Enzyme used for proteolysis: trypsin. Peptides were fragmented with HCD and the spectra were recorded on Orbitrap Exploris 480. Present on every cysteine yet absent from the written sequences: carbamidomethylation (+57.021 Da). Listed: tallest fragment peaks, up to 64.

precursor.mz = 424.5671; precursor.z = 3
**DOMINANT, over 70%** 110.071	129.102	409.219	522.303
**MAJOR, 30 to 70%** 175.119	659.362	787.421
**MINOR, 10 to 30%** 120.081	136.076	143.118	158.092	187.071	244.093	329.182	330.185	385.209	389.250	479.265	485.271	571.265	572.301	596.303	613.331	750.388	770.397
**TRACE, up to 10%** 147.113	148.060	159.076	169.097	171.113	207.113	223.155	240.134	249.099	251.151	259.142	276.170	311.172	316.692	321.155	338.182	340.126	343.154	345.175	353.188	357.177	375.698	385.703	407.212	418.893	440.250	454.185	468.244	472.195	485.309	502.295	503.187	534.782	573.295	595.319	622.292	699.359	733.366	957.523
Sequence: KGEGIQHIAYR 99%
Modifications: none
Molecular formula: C56H90N18O16
Precursor error: +1.0 ppm
Cleavages seen: 8 of 10
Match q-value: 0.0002
Observed mass: 1270.679 Da
Fragment assignments: 110.071 [imm(H)] | 136.076 [imm(Y)] | 143.118 [internal-GI-CO] | 158.092 [y1-NH3] | 159.076 [internal-GE-CO] | 169.097 [b2-NH3] | 171.113 [internal-GI] | 175.119 [y1] | 187.071 [internal-GE] | 223.155 [internal-HI-CO] | 244.093 [internal-GEG] | 251.151 [internal-HI] | 321.155 [y2-NH3] | 330.185 [y5^2] | 338.182 [y2] | 357.177 [internal-GEGI] | 375.698 [b7^2] | 385.703 [y6-NH3^2] | 409.219 [y3] | 418.893 [parent-NH3^3] | 468.244 [b5-NH3] | 479.265 [y8^2] | 485.271 [b5] | 522.303 [y4] | 534.782 [y9-H2O^2] | 572.301 [y10^2] | 595.319 [b6-H2O] | 596.303 [b6-NH3] | 613.331 [b6] | 659.362 [y5] | 733.366 [b7-NH3] | 750.388 [b7] | 770.397 [y6-NH3] | 787.421 [y6] | 957.523 [y8]